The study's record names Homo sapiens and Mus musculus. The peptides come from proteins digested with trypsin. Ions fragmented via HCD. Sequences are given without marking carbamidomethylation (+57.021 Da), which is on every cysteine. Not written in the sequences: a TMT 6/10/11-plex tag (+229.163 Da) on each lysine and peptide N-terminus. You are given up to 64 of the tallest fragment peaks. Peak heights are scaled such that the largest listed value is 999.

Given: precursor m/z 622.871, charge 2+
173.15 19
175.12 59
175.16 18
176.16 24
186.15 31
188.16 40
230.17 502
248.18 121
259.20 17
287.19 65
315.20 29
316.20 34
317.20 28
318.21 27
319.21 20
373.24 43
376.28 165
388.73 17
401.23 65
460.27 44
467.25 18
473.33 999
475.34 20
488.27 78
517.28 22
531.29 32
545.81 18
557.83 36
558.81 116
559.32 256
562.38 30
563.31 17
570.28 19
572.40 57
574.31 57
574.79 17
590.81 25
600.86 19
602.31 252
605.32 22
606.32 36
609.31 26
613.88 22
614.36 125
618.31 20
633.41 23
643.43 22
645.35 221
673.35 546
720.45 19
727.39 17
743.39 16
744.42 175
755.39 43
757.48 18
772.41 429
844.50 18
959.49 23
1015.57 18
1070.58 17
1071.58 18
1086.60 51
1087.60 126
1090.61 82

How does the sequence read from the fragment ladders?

From precursor m/z 622.871 and charge 2+, the neutral mass comes to 1243.727 Da.

y ions read from the C-terminal end; the starting point is water plus a proton (19.018):
y1 376.28: +357.26 = K(+229.16)
y2 473.33: +97.05 = P
y3 572.40: +99.07 = V
y4 643.43: +71.03 = A
y5 757.48: +114.05 = N
From the last y ion to the intact peptide (MH+): 487.25 = perhaps E + E, after taking off the terminal +229.16

b ions read from the N-terminal end; the starting point is a proton (1.007):
b1 287.19: +286.18 = G with the terminal +229.16
b2 401.23: +114.04 = N
b3 488.27: +87.04 = S
b4 602.31: +114.04 = N
b5 673.35: +71.04 = A
b6 772.41: +99.06 = V
(MH+ - H2O) less the final b ion: 454.31 = tentatively K(+229.16) + P, order unknown

The match is GNSNAVPK (calculated mass 1243.729 Da).

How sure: 0.99
Identified fragments: 230.17 is whole tag, 259.20 is a1+, 287.19 is b1+, 373.24 is a2+, 376.28 is y1+, 401.23 is b2+, 460.27 is a3+, 473.33 is y2+, 488.27 is b3+, 572.40 is y3+, 574.31 is a4+, 602.31 is b4+, 614.36 is precursor-NH3++, 643.43 is y4+, 645.35 is a5+, 673.35 is b5+, 744.42 is a6+, 755.39 is b6-NH3+, 757.48 is y5+, 772.41 is b6+